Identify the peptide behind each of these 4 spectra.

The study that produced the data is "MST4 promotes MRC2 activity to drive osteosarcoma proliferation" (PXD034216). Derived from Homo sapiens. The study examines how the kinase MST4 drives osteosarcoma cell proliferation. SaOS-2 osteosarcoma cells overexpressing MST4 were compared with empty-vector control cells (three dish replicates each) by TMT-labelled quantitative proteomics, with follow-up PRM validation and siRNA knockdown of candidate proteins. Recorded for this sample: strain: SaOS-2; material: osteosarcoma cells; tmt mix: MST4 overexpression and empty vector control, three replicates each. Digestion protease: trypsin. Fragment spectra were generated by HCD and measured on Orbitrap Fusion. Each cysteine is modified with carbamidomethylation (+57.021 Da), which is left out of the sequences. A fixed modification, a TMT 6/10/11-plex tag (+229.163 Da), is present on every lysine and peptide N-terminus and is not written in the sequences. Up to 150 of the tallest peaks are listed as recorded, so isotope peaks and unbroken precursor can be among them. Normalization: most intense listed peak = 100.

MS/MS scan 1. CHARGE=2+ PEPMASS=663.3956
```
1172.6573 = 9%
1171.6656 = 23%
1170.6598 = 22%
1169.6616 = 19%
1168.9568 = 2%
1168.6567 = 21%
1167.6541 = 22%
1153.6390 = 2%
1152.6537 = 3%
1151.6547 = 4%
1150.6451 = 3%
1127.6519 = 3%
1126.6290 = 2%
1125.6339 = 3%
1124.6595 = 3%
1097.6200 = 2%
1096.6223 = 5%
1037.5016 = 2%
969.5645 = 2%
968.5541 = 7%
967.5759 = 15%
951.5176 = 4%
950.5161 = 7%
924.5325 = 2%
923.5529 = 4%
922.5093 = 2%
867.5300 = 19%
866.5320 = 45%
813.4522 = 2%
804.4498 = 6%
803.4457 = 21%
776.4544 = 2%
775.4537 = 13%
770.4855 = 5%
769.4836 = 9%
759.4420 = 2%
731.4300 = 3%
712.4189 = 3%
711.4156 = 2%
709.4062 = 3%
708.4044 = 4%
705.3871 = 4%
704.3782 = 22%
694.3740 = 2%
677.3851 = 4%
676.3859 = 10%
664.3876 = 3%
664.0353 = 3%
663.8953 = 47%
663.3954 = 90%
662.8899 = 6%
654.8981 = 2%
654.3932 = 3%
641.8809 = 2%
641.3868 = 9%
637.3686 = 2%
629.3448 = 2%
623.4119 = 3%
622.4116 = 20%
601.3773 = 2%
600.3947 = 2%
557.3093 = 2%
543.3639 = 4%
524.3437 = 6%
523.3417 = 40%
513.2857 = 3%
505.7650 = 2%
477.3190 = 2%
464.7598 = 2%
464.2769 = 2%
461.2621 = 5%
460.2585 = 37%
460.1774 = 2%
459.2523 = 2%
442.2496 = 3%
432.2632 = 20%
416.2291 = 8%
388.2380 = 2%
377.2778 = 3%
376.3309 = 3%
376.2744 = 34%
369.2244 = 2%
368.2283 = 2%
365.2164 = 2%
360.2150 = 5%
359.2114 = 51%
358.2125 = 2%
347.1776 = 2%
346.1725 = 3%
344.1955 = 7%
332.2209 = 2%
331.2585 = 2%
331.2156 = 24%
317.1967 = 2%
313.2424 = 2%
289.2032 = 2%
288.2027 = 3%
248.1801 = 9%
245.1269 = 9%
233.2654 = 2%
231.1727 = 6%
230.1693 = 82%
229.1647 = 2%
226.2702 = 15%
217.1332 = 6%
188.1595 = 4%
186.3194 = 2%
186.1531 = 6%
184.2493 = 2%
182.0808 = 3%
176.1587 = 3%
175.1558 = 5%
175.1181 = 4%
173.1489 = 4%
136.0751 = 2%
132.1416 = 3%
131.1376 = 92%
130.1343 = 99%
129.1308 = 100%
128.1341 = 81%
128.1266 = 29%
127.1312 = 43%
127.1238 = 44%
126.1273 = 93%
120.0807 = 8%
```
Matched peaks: [(120.0807, "F immonium"), (126.1273, "tag reporter"), (127.1238, "tag reporter"), (127.1312, "tag reporter"), (128.1266, "tag reporter"), (128.1341, "tag reporter"), (129.1308, "tag reporter"), (130.1343, "tag reporter"), (131.1376, "tag reporter"), (132.1416, "tag reporter isotope"), (217.1332, "internal PF-CO"), (230.1693, "whole tag"), (231.1727, "whole tag isotope"), (245.1269, "internal PF"), (331.2156, "a1"), (332.2209, "a1 isotope"), (344.1955, "internal PFV"), (346.1725, "internal TPF"), (347.1776, "internal TPF isotope"), (359.2114, "b1"), (360.2150, "b1 isotope"), (376.2744, "y1"), (377.2778, "y1 isotope"), (432.2632, "a2"), (442.2496, "b2-H2O"), (460.2585, "b2"), (461.2621, "b2 isotope"), (523.3417, "y2"), (524.3437, "y2 isotope"), (557.3093, "b3"), (622.4116, "y3"), (623.4119, "y3 isotope"), (654.3932, "p-H2O^2+"), (654.8981, "p-H2O^2+ isotope"), (663.3954, "p^2+"), (663.8953, "p^2+ isotope"), (676.3859, "a4"), (677.3851, "a4 isotope"), (704.3782, "b4"), (705.3871, "b4 isotope"), (769.4836, "y4"), (770.4855, "y4 isotope"), (775.4537, "a5"), (776.4544, "a5 isotope"), (803.4457, "b5"), (804.4498, "b5 isotope"), (866.5320, "y5"), (867.5300, "y5 isotope"), (950.5161, "b6"), (951.5176, "b6 isotope"), (967.5759, "y6")]
Call: ETPFVFK (confidence 99%)
Error: -2.3 ppm | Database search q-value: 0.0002 | Protein's organism: Homo sapiens

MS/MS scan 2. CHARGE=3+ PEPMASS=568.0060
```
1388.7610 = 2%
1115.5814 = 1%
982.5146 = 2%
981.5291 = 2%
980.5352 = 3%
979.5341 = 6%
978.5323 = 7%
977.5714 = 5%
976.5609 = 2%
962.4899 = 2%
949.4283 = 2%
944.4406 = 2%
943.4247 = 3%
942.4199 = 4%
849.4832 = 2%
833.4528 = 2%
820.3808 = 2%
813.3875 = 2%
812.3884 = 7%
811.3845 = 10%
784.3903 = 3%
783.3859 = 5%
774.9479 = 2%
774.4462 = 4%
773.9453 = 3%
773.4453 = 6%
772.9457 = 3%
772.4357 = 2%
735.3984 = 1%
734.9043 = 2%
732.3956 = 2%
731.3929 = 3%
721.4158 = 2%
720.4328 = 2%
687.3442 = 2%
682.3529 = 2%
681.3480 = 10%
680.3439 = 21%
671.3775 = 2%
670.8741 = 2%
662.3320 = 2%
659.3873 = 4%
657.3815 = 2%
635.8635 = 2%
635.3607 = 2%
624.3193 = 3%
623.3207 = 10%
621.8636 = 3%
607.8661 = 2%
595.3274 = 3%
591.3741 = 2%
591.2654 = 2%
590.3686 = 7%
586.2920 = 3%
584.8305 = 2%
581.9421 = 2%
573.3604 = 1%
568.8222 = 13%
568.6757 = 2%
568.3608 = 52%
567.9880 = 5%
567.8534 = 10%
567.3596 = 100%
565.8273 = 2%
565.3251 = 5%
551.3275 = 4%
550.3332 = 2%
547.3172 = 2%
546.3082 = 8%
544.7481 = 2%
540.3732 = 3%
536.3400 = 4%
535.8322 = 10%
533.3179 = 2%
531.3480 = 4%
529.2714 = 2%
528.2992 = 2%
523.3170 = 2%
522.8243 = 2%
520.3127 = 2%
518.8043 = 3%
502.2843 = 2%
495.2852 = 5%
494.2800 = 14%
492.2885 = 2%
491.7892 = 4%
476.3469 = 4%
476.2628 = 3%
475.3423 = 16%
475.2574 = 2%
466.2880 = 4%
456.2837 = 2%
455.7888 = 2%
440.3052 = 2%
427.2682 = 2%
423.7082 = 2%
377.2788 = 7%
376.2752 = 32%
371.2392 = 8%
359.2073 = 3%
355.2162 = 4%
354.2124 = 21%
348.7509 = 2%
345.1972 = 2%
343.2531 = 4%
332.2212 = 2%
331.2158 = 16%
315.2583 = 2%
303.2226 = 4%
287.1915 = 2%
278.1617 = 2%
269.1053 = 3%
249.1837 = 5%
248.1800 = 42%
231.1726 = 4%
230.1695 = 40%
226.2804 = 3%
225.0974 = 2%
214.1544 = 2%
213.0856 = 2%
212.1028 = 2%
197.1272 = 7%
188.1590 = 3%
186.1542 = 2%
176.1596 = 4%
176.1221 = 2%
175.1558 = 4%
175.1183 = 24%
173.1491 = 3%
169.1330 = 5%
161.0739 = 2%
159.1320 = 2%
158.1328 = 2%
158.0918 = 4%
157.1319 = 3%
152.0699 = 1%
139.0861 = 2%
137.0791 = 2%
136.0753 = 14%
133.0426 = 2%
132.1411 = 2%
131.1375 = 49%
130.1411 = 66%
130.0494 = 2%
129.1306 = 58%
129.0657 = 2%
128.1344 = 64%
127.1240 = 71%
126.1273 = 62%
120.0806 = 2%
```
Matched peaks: [(120.0806, "F immonium"), (126.1273, "tag reporter"), (127.1240, "tag reporter"), (128.1344, "tag reporter"), (129.1306, "tag reporter"), (130.1411, "tag reporter"), (131.1375, "tag reporter"), (132.1411, "tag reporter isotope"), (158.0918, "y1-NH3"), (175.1183, "y1"), (176.1221, "y1 isotope"), (230.1695, "whole tag"), (231.1726, "whole tag isotope"), (287.1915, "y5^2+"), (371.2392, "y3-H2O"), (427.2682, "b3^2+"), (491.7892, "b4^2+"), (492.2885, "b4^2+ isotope"), (565.3251, "b5^2+"), (565.8273, "b5^2+ isotope"), (573.3604, "y5"), (621.8636, "b6^2+"), (657.3815, "b7^2+"), (720.4328, "y6"), (849.4832, "y7"), (978.5323, "y8"), (979.5341, "y8 isotope"), (980.5352, "y8 2nd isotope"), (1115.5814, "y9")]
Call: KHEEFIATIR (confidence 90%)
Error: -1.0 ppm | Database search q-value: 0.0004 | Protein's organism: Homo sapiens

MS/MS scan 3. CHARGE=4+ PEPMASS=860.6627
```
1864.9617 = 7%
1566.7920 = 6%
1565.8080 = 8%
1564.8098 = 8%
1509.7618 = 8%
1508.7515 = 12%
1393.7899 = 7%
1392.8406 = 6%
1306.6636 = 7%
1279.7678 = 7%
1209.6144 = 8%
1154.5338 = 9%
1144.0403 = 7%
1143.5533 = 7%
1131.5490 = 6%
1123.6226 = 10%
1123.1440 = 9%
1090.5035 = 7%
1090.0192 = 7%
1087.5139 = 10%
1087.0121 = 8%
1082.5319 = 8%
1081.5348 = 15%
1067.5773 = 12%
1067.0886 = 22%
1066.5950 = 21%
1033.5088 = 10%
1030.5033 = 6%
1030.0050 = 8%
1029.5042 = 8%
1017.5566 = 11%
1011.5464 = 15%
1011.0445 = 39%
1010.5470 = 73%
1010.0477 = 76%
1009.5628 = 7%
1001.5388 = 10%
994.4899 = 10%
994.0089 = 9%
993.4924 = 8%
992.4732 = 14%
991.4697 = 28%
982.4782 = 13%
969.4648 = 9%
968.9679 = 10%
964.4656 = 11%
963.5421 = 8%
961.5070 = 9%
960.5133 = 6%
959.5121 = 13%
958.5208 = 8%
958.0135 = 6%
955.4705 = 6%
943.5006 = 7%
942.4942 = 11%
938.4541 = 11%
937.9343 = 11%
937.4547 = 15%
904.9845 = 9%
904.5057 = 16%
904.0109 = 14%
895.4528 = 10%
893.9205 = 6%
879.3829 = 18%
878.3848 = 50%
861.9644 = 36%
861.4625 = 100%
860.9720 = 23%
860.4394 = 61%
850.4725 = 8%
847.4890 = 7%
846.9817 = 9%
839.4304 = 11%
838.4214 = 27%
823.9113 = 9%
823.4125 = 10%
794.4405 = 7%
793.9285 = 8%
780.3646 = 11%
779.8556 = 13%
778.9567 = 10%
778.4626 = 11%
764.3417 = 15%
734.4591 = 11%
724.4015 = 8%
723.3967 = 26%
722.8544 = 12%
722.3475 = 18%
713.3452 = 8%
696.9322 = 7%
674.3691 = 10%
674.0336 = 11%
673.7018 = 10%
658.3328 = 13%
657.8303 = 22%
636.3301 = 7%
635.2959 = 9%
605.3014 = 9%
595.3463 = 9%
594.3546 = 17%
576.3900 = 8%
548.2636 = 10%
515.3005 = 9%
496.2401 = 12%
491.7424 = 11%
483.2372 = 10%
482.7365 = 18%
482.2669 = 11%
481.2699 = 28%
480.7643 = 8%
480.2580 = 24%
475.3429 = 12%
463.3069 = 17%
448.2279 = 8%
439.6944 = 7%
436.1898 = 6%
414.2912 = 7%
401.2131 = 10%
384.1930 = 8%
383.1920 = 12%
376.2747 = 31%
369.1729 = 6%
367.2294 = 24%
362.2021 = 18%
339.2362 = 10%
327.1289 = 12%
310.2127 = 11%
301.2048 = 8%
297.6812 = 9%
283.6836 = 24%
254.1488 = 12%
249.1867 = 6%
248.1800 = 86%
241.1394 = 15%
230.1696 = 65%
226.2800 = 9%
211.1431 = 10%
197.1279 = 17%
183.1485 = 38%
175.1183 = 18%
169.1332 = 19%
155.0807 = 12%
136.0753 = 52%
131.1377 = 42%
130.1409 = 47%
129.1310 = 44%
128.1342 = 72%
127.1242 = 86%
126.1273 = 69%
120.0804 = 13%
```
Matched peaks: [(126.1273, "tag reporter"), (127.1242, "tag reporter"), (128.1342, "tag reporter"), (129.1310, "tag reporter"), (130.1409, "tag reporter"), (131.1377, "tag reporter"), (136.0753, "Y immonium"), (175.1183, "y1"), (230.1696, "whole tag"), (362.2021, "a1"), (401.2131, "y3"), (480.2580, "y8^2+"), (480.7643, "y8^2+ isotope"), (548.2636, "b3"), (635.2959, "b4"), (657.8303, "y11^2+"), (658.3328, "y11^2+ isotope"), (713.3452, "y12-H2O^2+"), (722.3475, "y12^2+"), (722.8544, "y12^2+ isotope"), (764.3417, "b5"), (779.8556, "y13^2+"), (878.3848, "b6"), (879.3829, "b6 isotope"), (893.9205, "y15^2+"), (942.4942, "y8-NH3"), (943.5006, "y8-NH3 isotope"), (959.5121, "y8"), (960.5133, "y8 isotope"), (991.4697, "b7"), (992.4732, "b7 isotope"), (1029.5042, "y18^2+"), (1030.0050, "y18^2+ isotope"), (1030.5033, "y18^2+ 2nd isotope"), (1087.0121, "y19^2+"), (1087.5139, "y19^2+ isotope"), (1143.5533, "y20^2+"), (1154.5338, "b8")]
Call: CSASENLYLDALSLDDEPEEPPAHRPER (confidence 99%)
Error: +0.5 ppm | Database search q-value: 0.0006 | Protein's organism: Homo sapiens

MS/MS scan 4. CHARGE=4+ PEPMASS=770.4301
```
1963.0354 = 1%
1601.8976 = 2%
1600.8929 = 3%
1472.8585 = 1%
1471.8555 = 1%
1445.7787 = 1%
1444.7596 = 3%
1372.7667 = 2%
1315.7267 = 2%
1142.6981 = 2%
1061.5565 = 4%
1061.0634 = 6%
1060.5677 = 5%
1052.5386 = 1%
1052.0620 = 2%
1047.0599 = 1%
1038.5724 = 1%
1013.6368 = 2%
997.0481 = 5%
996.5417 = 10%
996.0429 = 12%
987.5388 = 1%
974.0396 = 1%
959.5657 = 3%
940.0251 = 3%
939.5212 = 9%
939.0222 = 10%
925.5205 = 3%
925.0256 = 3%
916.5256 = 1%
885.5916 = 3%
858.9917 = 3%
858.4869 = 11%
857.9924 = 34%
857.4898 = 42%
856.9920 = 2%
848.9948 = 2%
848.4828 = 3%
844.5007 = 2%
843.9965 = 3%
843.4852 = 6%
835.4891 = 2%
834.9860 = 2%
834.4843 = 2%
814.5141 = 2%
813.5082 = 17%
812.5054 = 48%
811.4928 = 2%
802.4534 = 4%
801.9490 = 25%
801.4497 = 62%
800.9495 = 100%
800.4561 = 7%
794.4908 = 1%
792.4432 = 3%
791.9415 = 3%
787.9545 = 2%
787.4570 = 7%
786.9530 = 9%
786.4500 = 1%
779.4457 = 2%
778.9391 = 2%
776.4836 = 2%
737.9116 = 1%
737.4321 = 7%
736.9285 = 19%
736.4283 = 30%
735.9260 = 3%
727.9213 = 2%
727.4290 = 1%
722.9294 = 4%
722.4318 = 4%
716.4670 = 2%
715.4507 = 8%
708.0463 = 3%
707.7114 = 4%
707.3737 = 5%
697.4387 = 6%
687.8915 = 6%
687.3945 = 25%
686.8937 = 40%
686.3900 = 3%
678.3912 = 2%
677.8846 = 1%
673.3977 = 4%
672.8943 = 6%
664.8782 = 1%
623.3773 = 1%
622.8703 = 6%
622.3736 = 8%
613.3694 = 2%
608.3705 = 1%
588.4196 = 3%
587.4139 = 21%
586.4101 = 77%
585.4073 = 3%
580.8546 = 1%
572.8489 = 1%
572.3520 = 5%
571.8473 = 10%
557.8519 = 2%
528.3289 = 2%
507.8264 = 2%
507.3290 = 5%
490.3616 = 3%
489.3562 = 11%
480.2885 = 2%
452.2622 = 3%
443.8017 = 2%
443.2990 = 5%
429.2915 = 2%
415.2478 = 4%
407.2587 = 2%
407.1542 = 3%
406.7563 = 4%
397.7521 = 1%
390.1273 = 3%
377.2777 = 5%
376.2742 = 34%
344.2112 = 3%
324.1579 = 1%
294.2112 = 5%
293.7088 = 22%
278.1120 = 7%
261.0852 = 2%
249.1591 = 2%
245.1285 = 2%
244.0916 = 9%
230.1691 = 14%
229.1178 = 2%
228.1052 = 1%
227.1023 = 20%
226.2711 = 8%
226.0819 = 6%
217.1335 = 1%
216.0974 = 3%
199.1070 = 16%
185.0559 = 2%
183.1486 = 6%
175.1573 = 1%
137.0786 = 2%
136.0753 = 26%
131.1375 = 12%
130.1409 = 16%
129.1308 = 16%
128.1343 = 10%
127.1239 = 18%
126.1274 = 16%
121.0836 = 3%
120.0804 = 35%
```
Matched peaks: [(120.0804, "F immonium"), (121.0836, "F immonium isotope"), (126.1274, "tag reporter"), (127.1239, "tag reporter"), (128.1343, "tag reporter"), (129.1308, "tag reporter"), (130.1409, "tag reporter"), (131.1375, "tag reporter"), (136.0753, "Y immonium"), (137.0786, "Y immonium isotope"), (199.1070, "internal PE-CO"), (216.0974, "internal NE-CO"), (217.1335, "internal FP-CO"), (226.0819, "internal NE-H2O"), (227.1023, "internal PE"), (228.1052, "internal PE isotope"), (229.1178, "internal EV"), (230.1691, "whole tag"), (244.0916, "internal NE"), (245.1285, "internal FP"), (278.1120, "internal YN"), (293.7088, "y3^2+"), (294.2112, "y3^2+ isotope"), (344.2112, "b1"), (376.2742, "y1"), (377.2777, "y1 isotope"), (397.7521, "y5-H2O^2+"), (406.7563, "y5^2+"), (407.1542, "internal YNE"), (407.2587, "y5^2+ isotope"), (415.2478, "b2"), (443.2990, "b4^2+"), (443.8017, "b4^2+ isotope"), (480.2885, "y6^2+"), (489.3562, "y2"), (490.3616, "y2 isotope"), (507.3290, "b5^2+"), (507.8264, "b5^2+ isotope"), (528.3289, "b3"), (571.8473, "b6^2+"), (572.3520, "b6^2+ isotope"), (572.8489, "b6^2+ 2nd isotope"), (586.4101, "y3"), (587.4139, "y3 isotope"), (588.4196, "y3 2nd isotope"), (613.3694, "b7-H2O^2+"), (622.3736, "b7^2+"), (622.8703, "b7^2+ isotope"), (623.3773, "b7^2+ 2nd isotope"), (677.8846, "b8-H2O^2+"), (678.3912, "b8-H2O^2+ isotope"), (686.8937, "b8^2+"), (687.3945, "b8^2+ isotope"), (687.8915, "b8^2+ 2nd isotope"), (697.4387, "y4-H2O"), (715.4507, "y4"), (727.4290, "b9-H2O^2+"), (727.9213, "b9-NH3^2+"), (736.4283, "b9^2+"), (736.9285, "b9^2+ isotope"), (737.4321, "b9^2+ 2nd isotope"), (791.9415, "b10-H2O^2+"), (792.4432, "b10-NH3^2+"), (794.4908, "y5-H2O"), (800.9495, "b10^2+"), (801.4497, "b10^2+ isotope"), (801.9490, "b10^2+ 2nd isotope"), (802.4534, "b10^2+ 3rd isotope"), (812.5054, "y5"), (813.5082, "y5 isotope"), (814.5141, "y5 2nd isotope"), (848.4828, "b11-H2O^2+"), (857.4898, "b11^2+"), (857.9924, "b11^2+ isotope"), (858.4869, "b11^2+ 2nd isotope"), (858.9917, "b11^2+ 3rd isotope"), (885.5916, "b4"), (939.0222, "b12^2+"), (939.5212, "b12^2+ isotope"), (940.0251, "b12^2+ 2nd isotope"), (959.5657, "y6"), (987.5388, "b13-NH3^2+"), (996.0429, "b13^2+"), (996.5417, "b13^2+ isotope"), (997.0481, "b13^2+ 2nd isotope"), (1013.6368, "b5"), (1052.0620, "b14-NH3^2+"), (1060.5677, "b14^2+"), (1061.0634, "b14^2+ isotope"), (1061.5565, "b14^2+ 2nd isotope"), (1142.6981, "b6"), (1372.7667, "b8"), (1471.8555, "b9"), (1472.8585, "b9 isotope"), (1600.8929, "b10"), (1601.8976, "b10 isotope")]
Call: NALKQETEVELYNEFPEPIK (confidence 99%)
Error: +0.6 ppm | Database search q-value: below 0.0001 | Protein's organism: Homo sapiens